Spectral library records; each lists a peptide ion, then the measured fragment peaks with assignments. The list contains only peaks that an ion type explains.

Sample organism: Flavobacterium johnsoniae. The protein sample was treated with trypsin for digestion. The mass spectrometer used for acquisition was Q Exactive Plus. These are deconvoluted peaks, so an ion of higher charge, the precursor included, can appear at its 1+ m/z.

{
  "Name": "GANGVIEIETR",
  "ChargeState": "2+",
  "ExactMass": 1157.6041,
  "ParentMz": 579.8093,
  "ms2": [[86.10, 16.9, "imm(L/I)"], [87.06, 7.5, "imm(N)"], [101.07, 8.6, "a(2)"], [129.07, 10.3, "b(2)"], [243.11, 3.6, "b(3)"], [271.14, 6.2, "int NGV"], [276.17, 17.1, "y(2)"], [300.13, 9.3, "b(4)"], [382.17, 5.6, "b(5)-NH3"], [405.21, 6.1, "y(3)"], [518.29, 12.1, "y(4)"], [647.33, 30.3, "y(5)"], [760.42, 100.0, "y(6)"], [859.48, 9.1, "y(7)"], [916.50, 11.7, "y(8)"]]
}
How sure: almost certain, 99%